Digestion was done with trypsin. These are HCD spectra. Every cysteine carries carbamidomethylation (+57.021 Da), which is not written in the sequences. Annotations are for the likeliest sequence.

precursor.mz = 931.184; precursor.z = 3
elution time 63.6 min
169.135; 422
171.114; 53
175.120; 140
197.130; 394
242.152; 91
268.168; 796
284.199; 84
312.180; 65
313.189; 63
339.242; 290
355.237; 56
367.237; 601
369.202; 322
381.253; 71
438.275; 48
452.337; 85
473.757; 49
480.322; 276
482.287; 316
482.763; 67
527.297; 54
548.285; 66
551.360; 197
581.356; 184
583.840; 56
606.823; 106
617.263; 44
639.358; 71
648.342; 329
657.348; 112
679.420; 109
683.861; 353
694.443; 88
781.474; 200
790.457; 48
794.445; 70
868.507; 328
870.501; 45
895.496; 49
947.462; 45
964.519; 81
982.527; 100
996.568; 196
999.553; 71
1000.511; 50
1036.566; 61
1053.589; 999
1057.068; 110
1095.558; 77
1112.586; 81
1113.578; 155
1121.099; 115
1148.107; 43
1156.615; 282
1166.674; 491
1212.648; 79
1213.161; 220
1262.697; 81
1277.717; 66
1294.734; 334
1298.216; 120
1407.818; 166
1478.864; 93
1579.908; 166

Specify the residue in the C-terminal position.
Residue: arginine (R).

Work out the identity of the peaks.
175.120 = y1 +R, 312.180 = y2 +H, 369.202 = y3 +G, 482.287 = y4 +L, 581.356 = y5 +V, 694.443 = y6 +L, 781.474 = y7 +S, 868.507 = y8 +S, 996.568 = y9 +Q, 1053.589 = y10 +G, 527.297 = y10^2+, 1166.674 = y11 +L, 583.840 = y11^2+, 1294.734 = y12 +Q, 1407.818 = y13 +L, 1478.864 = y14 +A, 1579.908 = y15 +T, 790.457 = y15^2+, 999.553 = y19^2+, 1057.068 = y20^2+ +D, 1121.099 = y21^2+ +Q, 1156.615 = y22^2+ +A, 1213.161 = y23^2+ +L, 1262.697 = y24^2+ +V, 1298.216 = y25^2+ +A, 197.130 = b2 +PV, 268.168 = b3 +A, 367.237 = b4 +V, 480.322 = b5 +L, 551.360 = b6 +A, 679.420 = b7 +Q, 794.445 = b8 +D, 895.496 = b9 +T, 982.527 = b10 +S, 1113.578 = b11 +M, 1212.648 = b12 +V, 1036.566 = y10-NH3, 1277.717 = y12-NH3, 639.358 = y12-NH3^2+, 1112.586 = y21-NH3^2+, 1148.107 = y22-NH3^2+, 964.519 = b10-H2O, 1095.558 = b11-H2O, 169.135 = a2, 339.242 = a4, 171.114 = internal VA, 242.152 = internal LQ, 284.199 = internal AVL, 313.189 = internal LAQ, 355.237 = internal LQL

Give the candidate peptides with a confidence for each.
PVAVLAQDTSMVTALQLGQSSLVLGHR
Confidence: very strong, 99%

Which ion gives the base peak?
At m/z 1053.589 the ion is y10, which denotes the last 10 residues (GQSSLVLGHR), charge 1+.